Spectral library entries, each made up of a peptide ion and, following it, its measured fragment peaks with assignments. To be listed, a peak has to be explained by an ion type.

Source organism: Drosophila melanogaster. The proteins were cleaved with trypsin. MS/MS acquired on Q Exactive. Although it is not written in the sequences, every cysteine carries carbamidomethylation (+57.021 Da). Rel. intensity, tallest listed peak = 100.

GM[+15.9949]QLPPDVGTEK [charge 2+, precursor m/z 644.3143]
mz=101.070 int=8 (imm. Q)
mz=129.102 int=8 (y1-18)
mz=147.112 int=5 (y1)
mz=205.064 int=13 (b2)
mz=269.124 int=7 (b3-64)
mz=310.138 int=2 (int(PPD))
mz=333.122 int=27 (b3)
mz=418.212 int=6 (a4)
mz=434.223 int=4 (y4)
mz=446.205 int=7 (b4)
mz=533.295 int=9 (y5)
mz=648.313 int=3 (y6)
mz=745.367 int=9 (y7)
mz=824.411 int=6 (y8-18)
mz=842.424 int=100 (y8)
mz=955.497 int=6 (y9)
Estimated probability: 99%

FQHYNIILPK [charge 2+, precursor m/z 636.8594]
mz=110.072 int=19 (imm. H)
mz=120.081 int=20 (imm. F)
mz=129.103 int=8 (y1-18)
mz=130.086 int=3 (y1-17)
mz=136.076 int=6 (imm. Y)
mz=147.113 int=9 (y1)
mz=226.155 int=10 (y2-18)
mz=244.165 int=68 (y2)
mz=259.108 int=5 (b2-17)
mz=276.134 int=12 (b2)
mz=357.250 int=13 (y3)
mz=395.182 int=2 (b3-18)
mz=413.193 int=15 (b3)
mz=504.284 int=3 (int(YNII))
mz=528.259 int=3 (int(HYNI))
mz=576.251 int=2 (b4)
mz=690.297 int=3 (b5)
mz=697.457 int=5 (y6)
mz=803.383 int=16 (b6)
mz=860.525 int=26 (y7)
mz=916.469 int=21 (b7)
mz=997.592 int=100 (y8)
mz=1029.552 int=29 (b8)
Estimated probability: 99%

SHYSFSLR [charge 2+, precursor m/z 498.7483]
mz=110.071 int=22 (imm. H)
mz=120.081 int=12 (imm. F)
mz=136.075 int=15 (imm. Y)
mz=157.109 int=5 (y1-18)
mz=175.119 int=29 (y1)
mz=197.103 int=8 (a2)
mz=207.085 int=4 (b2-18)
mz=225.097 int=100 (b2)
mz=388.163 int=7 (b3)
mz=455.227 int=5 (y7^2+)
mz=609.333 int=41 (y5)
mz=772.399 int=55 (y6)
Estimated probability: 95%

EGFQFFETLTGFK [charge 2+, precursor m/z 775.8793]
mz=102.055 int=2 (a1)
mz=120.081 int=100 (imm. F)
mz=129.102 int=5 (y1-18)
mz=130.087 int=4 (y1-17)
mz=147.113 int=8 (y1)
mz=159.077 int=1 (a2)
mz=169.061 int=7 (b2-18)
mz=177.102 int=6 (int(GF-28))
mz=187.072 int=12 (b2)
mz=187.144 int=1 (int(TL-28))
mz=205.098 int=6 (int(GF))
mz=215.139 int=3 (int(TL))
mz=248.139 int=3 (int(FQ-28))
mz=267.150 int=3 (int(FF-28))
mz=276.134 int=21 (int(FQ))
mz=294.181 int=5 (y2)
mz=295.145 int=2 (int(FF))
mz=306.143 int=1 (a3)
mz=316.129 int=14 (b3-18)
mz=333.155 int=17 (int(GFQ))
mz=334.136 int=9 (b3)
mz=351.203 int=15 (y3)
mz=444.187 int=21 (b4-18)
mz=452.250 int=24 (y4)
mz=462.194 int=5 (b4)
mz=525.233 int=2 (int(FFET))
mz=565.334 int=8 (y5)
mz=591.255 int=11 (b5-18)
mz=666.382 int=25 (y6)
mz=795.426 int=37 (y7)
mz=925.475 int=2 (y8-17)
mz=942.493 int=81 (y8)
mz=1089.564 int=72 (y9)
mz=1199.618 int=19 (y10-18)
mz=1200.595 int=16 (y10-17)
mz=1217.624 int=6 (y10)
Estimated probability: 99%

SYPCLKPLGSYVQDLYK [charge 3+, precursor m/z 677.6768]
mz=101.070 int=1 (imm. Q)
mz=129.102 int=17 (y1-18)
mz=130.086 int=6 (y1-17)
mz=136.076 int=30 (imm. Y)
mz=147.113 int=6 (y1)
mz=183.150 int=3 (int(PL-28))
mz=211.144 int=2 (int(PL))
mz=223.108 int=100 (a2)
mz=230.095 int=8 (int(PC-28))
mz=242.186 int=3 (int(LK))
mz=244.093 int=2 (int(QD))
mz=246.127 int=4 (int(CL-28))
mz=251.102 int=8 (b2)
mz=258.091 int=28 (int(PC))
mz=268.165 int=1 (int(PLG))
mz=274.122 int=4 (int(CL))
mz=310.176 int=9 (y2)
mz=371.175 int=15 (int(PCL))
mz=423.259 int=6 (y3)
mz=499.267 int=6 (int(PCLK))
mz=499.756 int=2 (b9-18^2+)
mz=508.760 int=4 (b9^2+)
mz=538.287 int=5 (y4)
mz=594.316 int=53 (y15^3+)
mz=641.833 int=4 (y11^2+)
mz=649.322 int=5 (y5-17)
mz=666.344 int=12 (y5)
mz=705.885 int=4 (y12^2+)
mz=709.406 int=4 (int(PCLKPL))
mz=762.433 int=3 (y13^2+)
mz=765.415 int=18 (y6)
mz=928.470 int=7 (y7)
mz=1015.510 int=7 (y8)
mz=1072.521 int=7 (y9)
mz=1282.668 int=45 (y11)
mz=1683.877 int=19 (y14)
mz=1780.932 int=72 (y15)
Estimated probability: 99%